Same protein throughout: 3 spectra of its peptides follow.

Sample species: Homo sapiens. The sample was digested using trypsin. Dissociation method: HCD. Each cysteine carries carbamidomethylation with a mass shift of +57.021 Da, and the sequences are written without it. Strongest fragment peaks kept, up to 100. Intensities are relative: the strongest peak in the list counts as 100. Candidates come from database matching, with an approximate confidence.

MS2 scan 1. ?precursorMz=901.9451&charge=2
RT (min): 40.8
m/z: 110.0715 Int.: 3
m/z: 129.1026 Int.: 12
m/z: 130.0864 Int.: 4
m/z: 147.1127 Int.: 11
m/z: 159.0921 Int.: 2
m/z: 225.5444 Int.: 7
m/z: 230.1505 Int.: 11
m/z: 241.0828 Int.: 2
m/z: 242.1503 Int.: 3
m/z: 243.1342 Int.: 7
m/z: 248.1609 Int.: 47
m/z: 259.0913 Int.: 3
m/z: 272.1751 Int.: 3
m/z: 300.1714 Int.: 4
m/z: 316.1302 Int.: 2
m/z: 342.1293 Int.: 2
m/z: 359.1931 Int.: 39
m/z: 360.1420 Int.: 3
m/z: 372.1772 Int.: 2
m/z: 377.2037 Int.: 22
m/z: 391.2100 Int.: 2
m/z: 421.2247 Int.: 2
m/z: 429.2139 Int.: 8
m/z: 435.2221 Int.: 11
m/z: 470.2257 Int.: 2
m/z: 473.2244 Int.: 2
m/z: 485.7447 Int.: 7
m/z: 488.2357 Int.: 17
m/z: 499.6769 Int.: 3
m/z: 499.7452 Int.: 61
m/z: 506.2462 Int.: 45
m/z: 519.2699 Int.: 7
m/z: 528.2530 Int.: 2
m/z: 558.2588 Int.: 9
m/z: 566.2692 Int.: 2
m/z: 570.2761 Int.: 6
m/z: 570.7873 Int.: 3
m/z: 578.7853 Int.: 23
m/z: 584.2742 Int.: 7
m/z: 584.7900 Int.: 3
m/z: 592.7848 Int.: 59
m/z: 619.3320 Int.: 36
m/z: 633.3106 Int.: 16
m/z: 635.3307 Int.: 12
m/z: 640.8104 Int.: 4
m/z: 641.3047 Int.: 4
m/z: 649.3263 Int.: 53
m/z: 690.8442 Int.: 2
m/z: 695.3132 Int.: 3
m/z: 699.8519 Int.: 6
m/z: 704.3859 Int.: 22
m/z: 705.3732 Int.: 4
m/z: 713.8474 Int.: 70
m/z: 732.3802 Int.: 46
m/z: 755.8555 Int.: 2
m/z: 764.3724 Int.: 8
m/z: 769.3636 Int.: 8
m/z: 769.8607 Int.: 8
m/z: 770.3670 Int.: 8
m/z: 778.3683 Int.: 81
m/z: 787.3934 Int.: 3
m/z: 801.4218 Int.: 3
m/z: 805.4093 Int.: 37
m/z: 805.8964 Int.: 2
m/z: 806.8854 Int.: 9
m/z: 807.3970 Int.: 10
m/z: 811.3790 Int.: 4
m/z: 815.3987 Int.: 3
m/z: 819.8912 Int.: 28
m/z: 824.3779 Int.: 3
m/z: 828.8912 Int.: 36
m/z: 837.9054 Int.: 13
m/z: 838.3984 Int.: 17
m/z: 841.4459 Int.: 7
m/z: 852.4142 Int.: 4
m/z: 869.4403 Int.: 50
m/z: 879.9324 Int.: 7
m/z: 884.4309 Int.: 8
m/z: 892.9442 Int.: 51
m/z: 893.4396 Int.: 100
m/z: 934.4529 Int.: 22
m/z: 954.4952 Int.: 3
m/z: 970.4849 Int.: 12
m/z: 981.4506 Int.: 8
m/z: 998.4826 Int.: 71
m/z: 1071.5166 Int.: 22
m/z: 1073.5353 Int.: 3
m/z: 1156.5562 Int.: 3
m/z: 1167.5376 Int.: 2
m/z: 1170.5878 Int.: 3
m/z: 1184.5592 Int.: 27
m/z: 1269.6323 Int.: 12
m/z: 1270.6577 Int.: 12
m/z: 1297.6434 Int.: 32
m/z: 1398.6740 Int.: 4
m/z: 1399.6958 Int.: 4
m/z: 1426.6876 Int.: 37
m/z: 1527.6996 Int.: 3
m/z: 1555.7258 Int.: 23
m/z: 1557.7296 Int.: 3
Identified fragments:
110.0715 → immonium H
129.1026 → y1-H2O
130.0864 → y1-NH3
147.1127 → y1
159.0921 → immonium W
230.1505 → y2-H2O
241.0828 → internal EE-H2O
243.1342 → internal LE
248.1609 → y2
259.0913 → internal EE
272.1751 → internal WL-CO
300.1714 → internal WL
316.1302 → internal EW
342.1293 → internal EET-H2O
359.1931 → y3-H2O
360.1420 → internal EET
372.1772 → internal LEE
377.2037 → y3
391.2100 → b3
429.2139 → internal EWL
435.2221 → b7 2+
473.2244 → internal LEET
488.2357 → y4-H2O
499.7452 → b8 2+
506.2462 → y4
519.2699 → b4
558.2588 → internal EWLE
566.2692 → internal HEWL
584.2742 → b9-NH3 2+
592.7848 → b9 2+
619.3320 → y5
633.3106 → b5
640.8104 → b10-NH3 2+
649.3263 → b10 2+
704.3859 → a6
713.8474 → b11 2+
732.3802 → b6
769.3636 → b12-H2O 2+
769.8607 → b12-NH3 2+
770.3670 → b12-NH3 2+ M+1
778.3683 → b12 2+
787.3934 → y6-H2O
805.4093 → y6
819.8912 → b13-H2O 2+
828.8912 → b13 2+
841.4459 → a7
852.4142 → b7-NH3
869.4403 → b7
892.9442 → p-H2O 2+
893.4396 → p-NH3 2+
934.4529 → y7
970.4849 → a8
981.4506 → b8-NH3
998.4826 → b8
1071.5166 → y8
1167.5376 → b9-NH3
1170.5878 → y9
1184.5592 → b9
1297.6434 → b10
1426.6876 → b11
1555.7258 → b12
Match: RSFQNVHEWLEETK [99%]

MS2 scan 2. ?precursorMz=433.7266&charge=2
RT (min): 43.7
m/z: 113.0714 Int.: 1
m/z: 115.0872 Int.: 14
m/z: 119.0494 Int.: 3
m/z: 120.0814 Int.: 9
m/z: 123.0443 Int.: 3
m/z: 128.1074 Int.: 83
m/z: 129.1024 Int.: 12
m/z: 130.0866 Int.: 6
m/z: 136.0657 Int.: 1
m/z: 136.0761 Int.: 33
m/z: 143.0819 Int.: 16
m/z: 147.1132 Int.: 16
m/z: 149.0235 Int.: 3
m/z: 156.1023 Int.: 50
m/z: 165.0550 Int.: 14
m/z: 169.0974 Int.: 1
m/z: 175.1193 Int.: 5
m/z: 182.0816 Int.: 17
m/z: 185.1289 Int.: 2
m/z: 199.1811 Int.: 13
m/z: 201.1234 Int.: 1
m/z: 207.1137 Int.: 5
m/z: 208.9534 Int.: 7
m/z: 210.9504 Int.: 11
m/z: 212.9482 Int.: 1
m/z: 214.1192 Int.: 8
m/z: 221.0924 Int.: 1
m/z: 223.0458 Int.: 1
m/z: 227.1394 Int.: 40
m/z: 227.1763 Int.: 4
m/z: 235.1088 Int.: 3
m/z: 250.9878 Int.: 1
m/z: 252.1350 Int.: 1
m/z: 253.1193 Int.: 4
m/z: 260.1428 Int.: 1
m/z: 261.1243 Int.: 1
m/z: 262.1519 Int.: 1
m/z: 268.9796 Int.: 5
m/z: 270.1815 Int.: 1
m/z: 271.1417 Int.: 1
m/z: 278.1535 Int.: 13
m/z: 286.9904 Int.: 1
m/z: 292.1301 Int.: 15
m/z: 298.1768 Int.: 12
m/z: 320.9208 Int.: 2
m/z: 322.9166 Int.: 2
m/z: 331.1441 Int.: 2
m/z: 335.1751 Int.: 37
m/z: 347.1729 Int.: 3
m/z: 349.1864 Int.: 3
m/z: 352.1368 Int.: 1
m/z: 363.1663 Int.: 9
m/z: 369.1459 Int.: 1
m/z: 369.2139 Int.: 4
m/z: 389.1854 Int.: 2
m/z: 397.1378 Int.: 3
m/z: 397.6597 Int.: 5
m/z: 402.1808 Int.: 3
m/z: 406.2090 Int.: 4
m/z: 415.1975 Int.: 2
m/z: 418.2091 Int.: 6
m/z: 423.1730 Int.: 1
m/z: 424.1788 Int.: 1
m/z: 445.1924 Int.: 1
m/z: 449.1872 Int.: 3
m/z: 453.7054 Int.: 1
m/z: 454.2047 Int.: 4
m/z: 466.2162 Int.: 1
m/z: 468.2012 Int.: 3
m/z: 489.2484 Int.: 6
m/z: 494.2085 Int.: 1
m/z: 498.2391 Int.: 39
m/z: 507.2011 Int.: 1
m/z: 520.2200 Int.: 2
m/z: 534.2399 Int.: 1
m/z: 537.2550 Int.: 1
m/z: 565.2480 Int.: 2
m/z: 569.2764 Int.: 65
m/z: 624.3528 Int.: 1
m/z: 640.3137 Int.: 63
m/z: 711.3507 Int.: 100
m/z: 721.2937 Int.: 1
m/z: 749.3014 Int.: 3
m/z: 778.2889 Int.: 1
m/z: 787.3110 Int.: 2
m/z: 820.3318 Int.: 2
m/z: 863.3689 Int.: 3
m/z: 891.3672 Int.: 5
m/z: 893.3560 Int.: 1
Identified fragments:
115.0872 → internal AA-CO
128.1074 → a1
129.1024 → y1-H2O
130.0866 → y1-NH3
136.0761 → immonium Y
143.0819 → internal AA
147.1132 → y1
156.1023 → b1
207.1137 → internal AY-CO
214.1192 → internal AAA
221.0924 → internal YG
227.1394 → b2
235.1088 → internal AY
260.1428 → y2-H2O
261.1243 → y2-NH3
270.1815 → a3
278.1535 → y2
292.1301 → internal AYG
298.1768 → b3
335.1751 → y3
363.1663 → internal AAYG
369.2139 → b4
423.1730 → internal AYGM
498.2391 → y4
569.2764 → y5
640.3137 → y6
711.3507 → y7
Match: (ac)-LAAAYGMK [99%]

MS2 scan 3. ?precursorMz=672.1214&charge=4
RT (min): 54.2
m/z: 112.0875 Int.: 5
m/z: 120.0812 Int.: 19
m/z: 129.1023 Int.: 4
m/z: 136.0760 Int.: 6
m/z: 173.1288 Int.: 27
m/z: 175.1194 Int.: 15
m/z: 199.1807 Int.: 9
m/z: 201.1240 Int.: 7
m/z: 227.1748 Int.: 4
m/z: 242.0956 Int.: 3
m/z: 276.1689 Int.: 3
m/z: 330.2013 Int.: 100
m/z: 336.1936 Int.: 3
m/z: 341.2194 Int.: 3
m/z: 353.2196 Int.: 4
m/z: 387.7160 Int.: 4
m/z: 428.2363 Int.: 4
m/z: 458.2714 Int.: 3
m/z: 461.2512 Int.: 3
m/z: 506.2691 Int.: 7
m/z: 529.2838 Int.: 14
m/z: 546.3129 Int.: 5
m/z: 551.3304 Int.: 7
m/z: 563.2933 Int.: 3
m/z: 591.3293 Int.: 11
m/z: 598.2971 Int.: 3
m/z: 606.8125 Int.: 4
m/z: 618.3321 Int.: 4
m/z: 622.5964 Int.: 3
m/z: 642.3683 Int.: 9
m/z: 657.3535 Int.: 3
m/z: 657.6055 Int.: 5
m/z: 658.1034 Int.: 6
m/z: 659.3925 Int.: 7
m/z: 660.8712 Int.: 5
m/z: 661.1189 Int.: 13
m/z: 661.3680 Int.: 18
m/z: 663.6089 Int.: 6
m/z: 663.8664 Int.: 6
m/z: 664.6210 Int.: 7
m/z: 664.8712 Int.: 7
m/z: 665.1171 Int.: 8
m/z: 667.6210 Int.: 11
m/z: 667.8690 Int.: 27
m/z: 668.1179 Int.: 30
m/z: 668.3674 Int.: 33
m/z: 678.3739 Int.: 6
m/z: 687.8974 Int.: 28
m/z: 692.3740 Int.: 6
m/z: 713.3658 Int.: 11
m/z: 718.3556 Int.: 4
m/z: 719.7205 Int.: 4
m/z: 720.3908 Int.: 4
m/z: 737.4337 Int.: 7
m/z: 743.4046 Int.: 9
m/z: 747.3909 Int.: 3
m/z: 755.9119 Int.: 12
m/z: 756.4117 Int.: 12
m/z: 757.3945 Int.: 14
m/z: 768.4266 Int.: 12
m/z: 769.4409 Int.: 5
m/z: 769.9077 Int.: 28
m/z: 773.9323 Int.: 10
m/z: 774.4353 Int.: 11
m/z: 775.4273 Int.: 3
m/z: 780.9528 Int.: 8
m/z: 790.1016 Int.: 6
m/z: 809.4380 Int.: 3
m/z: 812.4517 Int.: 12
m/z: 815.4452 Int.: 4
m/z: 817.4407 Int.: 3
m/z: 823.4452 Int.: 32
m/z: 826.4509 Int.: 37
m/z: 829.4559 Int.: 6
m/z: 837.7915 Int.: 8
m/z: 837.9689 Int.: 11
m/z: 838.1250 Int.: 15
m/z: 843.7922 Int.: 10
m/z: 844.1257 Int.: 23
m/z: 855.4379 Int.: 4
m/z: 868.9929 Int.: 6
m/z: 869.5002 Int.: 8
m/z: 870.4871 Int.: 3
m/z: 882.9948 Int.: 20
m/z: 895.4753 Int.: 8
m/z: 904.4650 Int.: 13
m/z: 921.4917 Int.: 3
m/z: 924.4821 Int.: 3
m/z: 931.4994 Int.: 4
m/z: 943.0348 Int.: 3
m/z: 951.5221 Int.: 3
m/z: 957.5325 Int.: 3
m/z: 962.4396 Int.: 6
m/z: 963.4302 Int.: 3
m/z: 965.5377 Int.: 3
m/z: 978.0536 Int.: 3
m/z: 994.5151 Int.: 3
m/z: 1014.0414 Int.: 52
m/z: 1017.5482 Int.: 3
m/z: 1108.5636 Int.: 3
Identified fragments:
112.0875 → immonium R-NH3
120.0812 → immonium F
136.0760 → immonium Y
173.1288 → a2
175.1194 → y1
199.1807 → internal LL-CO
201.1240 → b2
227.1748 → internal LL
330.2013 → y5 2+
341.2194 → internal GGLL
387.7160 → y6 2+
428.2363 → y3-NH3
458.2714 → b4
461.2512 → y7 2+
506.2691 → b8 2+
529.2838 → y4-NH3
546.3129 → y4
563.2933 → b9 2+
598.2971 → b10-NH3 2+
606.8125 → b10 2+
642.3683 → y5-NH3
659.3925 → y5
667.6210 → p-H2O 4+
667.8690 → p-NH3 4+
668.1179 → p-NH3 4+ M+1
668.3674 → p-NH3 4+ M+2
687.8974 → y12 2+
692.3740 → b6
713.3658 → b13 2+
719.7205 → y18 3+
737.4337 → y13 2+
743.4046 → y19 3+
756.4117 → y6-H2O
757.3945 → y6-NH3
769.9077 → b14 2+
780.9528 → y14 2+
817.4407 → b15-H2O 2+
826.4509 → b15 2+
829.4559 → y15-NH3 2+
837.7915 → b22 3+
837.9689 → y15 2+
838.1250 → b22 3+ M+1
855.4379 → b7
882.9948 → b16 2+
904.4650 → y7-NH3
921.4917 → y7
994.5151 → b8-NH3
1014.0414 → b18 2+
1017.5482 → y8-NH3
1108.5636 → b9-NH3
Match: SITRAYYRNSVGGLLLFDITNRR [99%]

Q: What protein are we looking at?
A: Ras-related protein Rab-39B (RAB39B, Q96DA2).

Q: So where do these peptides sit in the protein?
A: SITRAYYRNSVGGLLLFDITNRR (73-95), RSFQNVHEWLEETK (95-108), LAAAYGMK (141-148).

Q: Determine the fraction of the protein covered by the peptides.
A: They cover 44 of 213 residues (21%).